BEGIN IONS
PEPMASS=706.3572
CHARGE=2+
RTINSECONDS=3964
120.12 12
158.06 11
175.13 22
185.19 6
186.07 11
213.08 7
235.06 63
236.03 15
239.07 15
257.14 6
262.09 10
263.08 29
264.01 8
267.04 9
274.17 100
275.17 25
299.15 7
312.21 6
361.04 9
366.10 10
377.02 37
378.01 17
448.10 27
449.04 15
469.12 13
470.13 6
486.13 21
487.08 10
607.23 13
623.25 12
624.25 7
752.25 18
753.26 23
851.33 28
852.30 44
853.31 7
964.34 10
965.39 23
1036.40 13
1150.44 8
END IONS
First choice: unassigned
Observed mass: 1410.700 Da

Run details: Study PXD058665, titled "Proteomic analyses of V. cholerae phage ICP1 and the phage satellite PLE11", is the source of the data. The study covers Vibrio cholerae O1 biovar El Tor str. N16961 and Vibrio phage ICP1_2006_E. The study asks whether the phage satellite PLE11 builds hybrid tails from its own and ICP1 phage tail proteins. Purified virions from ICP1 infection of PLE-negative Vibrio cholerae (ICP1 virions) and of PLE11-positive V. cholerae (PLE11 virions) were analysed by gel-based proteomics to find their structural protein composition. Recorded for this sample: strain: ICP1_2006_Dha_E deltaCRISPR deltacas2-3; material: purified ICP1 virions; genotype: PLE-negative host; treatment: infection with ICP1_2006_Dha_E deltaCRISPR deltacas2-3 at MOI 2.5. The peptides result from digestion with trypsin. Fragment spectra were generated by HCD and measured on Orbitrap Fusion Lumos. Expect fragment mass errors of up to 0.5 m/z.